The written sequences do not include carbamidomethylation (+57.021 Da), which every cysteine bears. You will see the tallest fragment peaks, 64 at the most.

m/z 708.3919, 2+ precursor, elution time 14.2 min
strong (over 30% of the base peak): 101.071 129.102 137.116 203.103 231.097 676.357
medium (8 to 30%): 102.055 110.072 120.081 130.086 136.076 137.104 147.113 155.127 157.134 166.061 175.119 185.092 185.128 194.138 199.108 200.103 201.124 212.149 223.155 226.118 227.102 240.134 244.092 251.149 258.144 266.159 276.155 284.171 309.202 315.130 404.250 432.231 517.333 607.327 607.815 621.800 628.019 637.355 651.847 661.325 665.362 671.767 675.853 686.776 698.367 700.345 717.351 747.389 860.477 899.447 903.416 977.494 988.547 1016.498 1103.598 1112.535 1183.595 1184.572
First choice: IAQDKLN[+0.9840]DIKEK, probable
Formula: C61H106N16O22
Error: +1.8 ppm
Protein: DNA repair protein RAD50 (RAD50, Q92878)
Residues: 939-950
Protein's organism: Homo sapiens
Measured neutral mass: 1414.769 Da
Order not shown by the fragments: D4-K5, N7-D8
Interpreted peaks: y1-18 (129.102); immonium Q (101.071); y11^2 (651.847); b2 (185.128); y1 (147.113); y2 (276.155); y2-18 (258.144); y7 (860.477); y10-17^2 (607.815); y1-17 (130.086); immonium E (102.055); y9 (1103.598); y10-18^2 (607.327); y3 (404.250); a2 (157.134); y4 (517.333); b8 (899.447); y6 (747.389); internal AQD (315.130)

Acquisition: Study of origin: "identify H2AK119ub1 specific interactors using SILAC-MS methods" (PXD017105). The sample under study is from Homo sapiens. The peptides result from digestion with trypsin. Setup: Q Exactive, HCD.